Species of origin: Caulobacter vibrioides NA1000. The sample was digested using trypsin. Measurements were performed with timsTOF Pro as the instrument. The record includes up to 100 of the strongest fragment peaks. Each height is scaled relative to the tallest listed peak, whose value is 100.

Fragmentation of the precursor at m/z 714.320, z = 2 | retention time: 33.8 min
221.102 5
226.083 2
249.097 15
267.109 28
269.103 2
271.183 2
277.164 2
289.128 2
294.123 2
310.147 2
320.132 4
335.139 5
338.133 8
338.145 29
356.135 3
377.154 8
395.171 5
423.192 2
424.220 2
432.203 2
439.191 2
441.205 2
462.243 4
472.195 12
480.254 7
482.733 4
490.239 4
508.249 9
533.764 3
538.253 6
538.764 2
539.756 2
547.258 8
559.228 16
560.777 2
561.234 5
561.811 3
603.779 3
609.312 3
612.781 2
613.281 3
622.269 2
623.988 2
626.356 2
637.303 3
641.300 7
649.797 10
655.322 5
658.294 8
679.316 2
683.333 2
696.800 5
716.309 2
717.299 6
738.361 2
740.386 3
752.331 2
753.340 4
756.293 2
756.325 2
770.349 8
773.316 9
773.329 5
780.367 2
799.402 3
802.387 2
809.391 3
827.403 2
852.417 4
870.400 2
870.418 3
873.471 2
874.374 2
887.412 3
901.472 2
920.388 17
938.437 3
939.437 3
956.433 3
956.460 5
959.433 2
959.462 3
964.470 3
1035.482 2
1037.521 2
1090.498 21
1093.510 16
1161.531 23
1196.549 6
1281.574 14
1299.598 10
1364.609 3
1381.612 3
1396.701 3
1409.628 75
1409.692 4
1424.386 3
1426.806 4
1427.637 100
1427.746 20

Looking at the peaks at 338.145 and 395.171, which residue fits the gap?
The peaks are 57.026 apart, matching glycine (G) with residue mass 57.021.

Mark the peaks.
335.14: y3 +MGQ; 472.20: y4 +H; 559.23: y5 +S; 658.29: y6 +V; 773.33: y7 +D; 920.39: y8 +F; 1090.50: y10 +GL; 1161.53: y11 +A; 649.80: y12^2 +H; 267.11: b2 +EH; 338.15: b3 +A; 395.17: b4 +G; 508.25: b5 +L; 655.32: b6 +F; 770.35: b7 +D; 956.46: b9 +VS; 1093.51: b10 +H; 547.26: b10^2; 612.78: b11^2 +M; 1281.57: b12 +G; 641.30: b12^2; 756.29: y7-NH3; 249.10: b2-H2O; 320.13: b3-H2O; 377.15: b4-H2O; 490.24: b5-H2O; 637.30: b6-H2O; 752.33: b7-H2O; 938.44: b9-H2O; 538.25: b10-H2O^2; 603.78: b11-H2O^2; 310.15: a3; 480.25: a5; 1427.64: prec; 439.19: internal DVSH; 613.28: b11^2 isotope; 939.44: b9-H2O isotope

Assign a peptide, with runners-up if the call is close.
EHAGLFDVSHMGQ
Confidence in the match: 99%

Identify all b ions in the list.
b2, b3, b4, b5, b6, b7, b9, b10, b11 and b12.

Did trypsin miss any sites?
There are none.

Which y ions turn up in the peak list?
y3, y4, y5, y6, y7, y8, y10, y11 and y12.